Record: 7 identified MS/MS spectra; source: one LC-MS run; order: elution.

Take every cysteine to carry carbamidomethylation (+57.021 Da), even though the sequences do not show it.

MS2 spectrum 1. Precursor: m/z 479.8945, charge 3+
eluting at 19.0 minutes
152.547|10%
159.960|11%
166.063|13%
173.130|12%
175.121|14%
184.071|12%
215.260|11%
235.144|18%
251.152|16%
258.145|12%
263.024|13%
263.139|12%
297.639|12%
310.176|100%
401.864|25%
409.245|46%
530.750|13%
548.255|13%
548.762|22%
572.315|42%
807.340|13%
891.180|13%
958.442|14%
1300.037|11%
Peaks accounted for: 310.176 y2, 409.245 y3, 572.315 y4, 958.442 y7, 548.255 y8++, 235.144 internal YV-CO, 251.152 internal LH, 263.139 internal YV
Interpretation: NDLHEEQYVYK
Confidence in the match: almost certain, 99%
Alternative assignments: n/a
PTMs: none; Error: +3.1 ppm; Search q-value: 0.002

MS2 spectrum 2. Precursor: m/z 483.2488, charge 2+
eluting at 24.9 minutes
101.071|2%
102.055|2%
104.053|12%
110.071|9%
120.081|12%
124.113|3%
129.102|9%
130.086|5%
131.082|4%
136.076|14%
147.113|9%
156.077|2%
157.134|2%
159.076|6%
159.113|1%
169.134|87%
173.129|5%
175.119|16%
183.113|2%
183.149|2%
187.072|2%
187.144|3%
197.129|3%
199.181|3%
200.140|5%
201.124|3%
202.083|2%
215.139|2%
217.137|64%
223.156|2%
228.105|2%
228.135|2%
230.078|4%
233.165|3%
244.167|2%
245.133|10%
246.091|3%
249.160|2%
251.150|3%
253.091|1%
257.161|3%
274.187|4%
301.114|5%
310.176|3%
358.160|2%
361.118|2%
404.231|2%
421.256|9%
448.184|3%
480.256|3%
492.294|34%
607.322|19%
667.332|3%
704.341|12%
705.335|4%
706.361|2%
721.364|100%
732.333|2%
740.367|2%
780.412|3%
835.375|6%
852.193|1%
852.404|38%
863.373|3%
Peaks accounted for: 175.119 y1, 274.187 y2, 421.256 y3, 492.294 y4, 607.322 y5, 721.364 y6, 852.404 y7, 245.133 b2, 257.161 y2-NH3, 404.231 y3-NH3, 704.341 y6-NH3, 835.375 y7-NH3, 217.137 a2, 159.076 internal DA-CO, 187.072 internal DA, 202.083 internal ND-CO, 230.078 internal ND, 246.091 internal MN, 301.114 internal NDA, 361.118 internal MND, 448.184 internal NDAF, 104.053 immonium M, 120.081 immonium F
Interpretation: LMNDAFVR
Confidence in the match: almost certain, 99%
Alternative assignments: n/a
PTMs: none; Error: +3.1 ppm; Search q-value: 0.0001

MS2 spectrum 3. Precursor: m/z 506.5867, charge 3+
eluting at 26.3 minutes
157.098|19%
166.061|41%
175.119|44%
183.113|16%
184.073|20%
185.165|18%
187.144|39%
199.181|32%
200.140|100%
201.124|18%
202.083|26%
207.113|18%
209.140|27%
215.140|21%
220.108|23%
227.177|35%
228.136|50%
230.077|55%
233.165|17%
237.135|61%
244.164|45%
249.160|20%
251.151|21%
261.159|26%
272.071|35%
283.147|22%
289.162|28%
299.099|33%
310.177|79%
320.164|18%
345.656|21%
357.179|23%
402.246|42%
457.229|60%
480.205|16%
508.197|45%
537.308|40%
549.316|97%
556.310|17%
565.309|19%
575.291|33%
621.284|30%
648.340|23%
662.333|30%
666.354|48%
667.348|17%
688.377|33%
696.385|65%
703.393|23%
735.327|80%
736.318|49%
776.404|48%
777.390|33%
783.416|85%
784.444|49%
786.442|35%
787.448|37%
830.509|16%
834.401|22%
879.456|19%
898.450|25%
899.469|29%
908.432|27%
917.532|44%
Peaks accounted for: 310.177 y2, 537.308 y4, 666.354 y5, 879.456 y7, 565.309 y9++, 648.340 y5-H2O, 556.310 y9-H2O++, 272.071 b2-H2O, 508.197 b4-H2O, 621.284 b5-H2O, 735.327 b6-H2O, 736.318 b6-NH3, 834.401 b7-H2O, 357.179 internal ENI
Interpretation: ECVHLNVENIYK
Confidence in the match: highly likely, 90%
Alternative assignments: n/a
PTMs: only the fixed ones; Error: +2.5 ppm; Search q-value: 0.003

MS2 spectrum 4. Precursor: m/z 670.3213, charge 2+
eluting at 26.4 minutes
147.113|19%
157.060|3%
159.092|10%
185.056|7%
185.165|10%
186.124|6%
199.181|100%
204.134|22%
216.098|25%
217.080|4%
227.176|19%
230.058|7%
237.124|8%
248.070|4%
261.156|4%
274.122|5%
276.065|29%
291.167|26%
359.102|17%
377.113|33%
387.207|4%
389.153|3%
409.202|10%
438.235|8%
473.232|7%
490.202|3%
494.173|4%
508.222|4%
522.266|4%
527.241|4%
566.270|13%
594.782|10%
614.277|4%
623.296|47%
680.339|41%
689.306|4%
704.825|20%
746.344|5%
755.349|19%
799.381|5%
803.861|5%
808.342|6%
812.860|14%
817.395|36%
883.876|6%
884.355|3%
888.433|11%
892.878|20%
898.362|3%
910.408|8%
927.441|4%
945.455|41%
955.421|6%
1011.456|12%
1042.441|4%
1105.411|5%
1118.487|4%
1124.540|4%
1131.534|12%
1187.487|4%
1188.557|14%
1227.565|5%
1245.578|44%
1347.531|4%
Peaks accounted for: 147.113 y1, 261.156 y2, 522.266 y4, 910.408 y7, 1011.456 y8, 1124.540 y9, 216.098 b2
Interpretation: TNITCDLNFNK
Confidence in the match: highly likely, 90%
Alternative assignments: n/a
PTMs: only the fixed ones; Error: +3.2 ppm; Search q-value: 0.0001
Looks chimeric with: IICDTYGGWGAHGGGAFSGK/3 at m/z 670.98, with 204.134 y2, 227.176 b2, 291.167 y3, 387.207 b3, 438.235 y4, 680.339 y8, 817.395 y9, 888.433 y10, 945.455 y11, 1131.534 y12, 1188.557 y13, 1245.578 y14

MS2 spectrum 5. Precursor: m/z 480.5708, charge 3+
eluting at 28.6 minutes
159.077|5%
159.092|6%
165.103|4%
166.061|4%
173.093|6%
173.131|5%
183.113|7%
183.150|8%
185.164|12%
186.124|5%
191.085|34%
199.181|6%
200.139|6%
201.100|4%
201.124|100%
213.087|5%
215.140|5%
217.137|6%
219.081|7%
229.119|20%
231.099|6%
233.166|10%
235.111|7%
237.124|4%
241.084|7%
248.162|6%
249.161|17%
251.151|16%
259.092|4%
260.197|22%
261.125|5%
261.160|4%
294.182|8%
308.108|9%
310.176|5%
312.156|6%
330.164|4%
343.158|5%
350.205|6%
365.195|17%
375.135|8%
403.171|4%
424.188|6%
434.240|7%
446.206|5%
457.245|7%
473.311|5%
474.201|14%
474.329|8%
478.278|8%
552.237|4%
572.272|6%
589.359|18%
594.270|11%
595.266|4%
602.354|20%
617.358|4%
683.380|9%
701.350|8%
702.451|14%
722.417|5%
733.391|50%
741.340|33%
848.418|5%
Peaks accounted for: 294.182 y2, 457.245 y3, 572.272 y4, 251.151 b2, 365.195 b3, 478.278 b4
Interpretation: LHNIENFDYFK
Confidence in the match: highly likely, 90%
Alternative assignments: n/a
PTMs: none; Error: +1.7 ppm; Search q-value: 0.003

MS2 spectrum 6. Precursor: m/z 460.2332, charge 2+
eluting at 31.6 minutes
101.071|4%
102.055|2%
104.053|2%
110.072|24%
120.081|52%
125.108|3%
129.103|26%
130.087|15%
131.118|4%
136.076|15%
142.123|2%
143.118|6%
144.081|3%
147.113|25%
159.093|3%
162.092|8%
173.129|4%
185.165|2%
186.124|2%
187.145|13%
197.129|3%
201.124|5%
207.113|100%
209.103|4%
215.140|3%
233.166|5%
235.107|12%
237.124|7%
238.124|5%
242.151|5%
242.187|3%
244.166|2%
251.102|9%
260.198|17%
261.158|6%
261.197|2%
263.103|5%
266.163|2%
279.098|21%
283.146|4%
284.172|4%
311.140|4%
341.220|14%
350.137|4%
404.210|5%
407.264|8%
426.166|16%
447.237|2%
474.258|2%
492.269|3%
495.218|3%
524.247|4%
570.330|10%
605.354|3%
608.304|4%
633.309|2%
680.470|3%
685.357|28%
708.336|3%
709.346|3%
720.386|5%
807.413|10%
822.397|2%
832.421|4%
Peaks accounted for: 147.113 y1, 260.198 y2, 407.264 y3, 570.330 y4, 685.357 y5, 832.421 y6, 235.107 b2, 350.137 b3, 129.103 y1-H2O, 130.087 y1-NH3, 242.187 y2-H2O, 207.113 a2, 233.166 internal FL-CO, 251.102 internal DY-CO, 261.158 internal FL, 263.103 internal FD, 279.098 internal DY, 283.146 internal YF-CO, 311.140 internal YF, 426.166 internal FDY, 120.081 immonium F, 136.076 immonium Y
Interpretation: SFDYFLK
Confidence in the match: almost certain, 99%
Alternative assignments: n/a
PTMs: none; Error: +3.4 ppm; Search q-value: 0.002

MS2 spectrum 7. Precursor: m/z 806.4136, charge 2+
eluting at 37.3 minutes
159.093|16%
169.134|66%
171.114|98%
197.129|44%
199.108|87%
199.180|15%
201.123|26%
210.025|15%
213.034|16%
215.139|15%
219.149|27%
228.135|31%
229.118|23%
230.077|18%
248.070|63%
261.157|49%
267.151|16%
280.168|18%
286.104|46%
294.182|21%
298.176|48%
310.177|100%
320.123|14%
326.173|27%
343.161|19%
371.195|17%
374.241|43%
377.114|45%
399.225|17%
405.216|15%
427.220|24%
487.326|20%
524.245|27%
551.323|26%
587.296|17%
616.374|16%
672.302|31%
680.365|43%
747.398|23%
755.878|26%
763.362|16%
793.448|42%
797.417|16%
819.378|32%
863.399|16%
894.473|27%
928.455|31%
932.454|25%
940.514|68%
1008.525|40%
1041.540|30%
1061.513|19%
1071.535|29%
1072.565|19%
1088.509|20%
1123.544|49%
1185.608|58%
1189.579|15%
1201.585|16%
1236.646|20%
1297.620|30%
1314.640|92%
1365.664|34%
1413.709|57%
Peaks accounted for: 310.177 y2, 551.323 y4, 680.365 y5, 793.448 y6, 940.514 y7, 1185.608 y9, 1314.640 y10, 1413.709 y11, 755.878 y12++, 199.108 b2, 298.176 b3, 427.220 b4, 672.302 b6, 819.378 b7, 932.454 b8, 1061.513 b9, 1297.620 y10-NH3, 280.168 b3-H2O, 524.245 b5-NH3, 171.114 a2, 399.225 a4, 797.417 precursor-H2O++, 169.134 internal PV-CO, 197.129 internal PV, 201.123 internal VE-CO, 229.118 internal VE, 326.173 internal PVE, 343.161 internal VEN, 371.195 internal LEQ, 405.216 internal QIY
Interpretation: TPVENMFLEQIYK
Confidence in the match: almost certain, 99%
Alternative assignments: n/a
PTMs: none; Error: +7.0 ppm; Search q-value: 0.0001
Looks chimeric with: SCEIDNFMEIINK/2 at m/z 806.87, with 248.070 b2, 261.157 y2, 374.241 y3, 377.114 b3, 487.326 y4, 894.473 y7, 1008.525 y8, 1123.544 y9

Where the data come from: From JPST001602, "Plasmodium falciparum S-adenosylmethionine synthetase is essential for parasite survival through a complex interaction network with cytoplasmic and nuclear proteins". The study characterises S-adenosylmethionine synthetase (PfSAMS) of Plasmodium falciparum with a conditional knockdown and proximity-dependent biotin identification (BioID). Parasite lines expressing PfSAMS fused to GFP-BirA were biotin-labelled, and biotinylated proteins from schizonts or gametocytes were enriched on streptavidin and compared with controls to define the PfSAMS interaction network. Conditions of this sample: organism: Plasmodium falciparum; strain: NF54; extract: streptavidin pull-down of biotinylated proteins; method: nanoLC-MS/MS Orbitrap Exploris 480 DDA positive mode. The digest was prepared with trypsin. Fragmentation by HCD.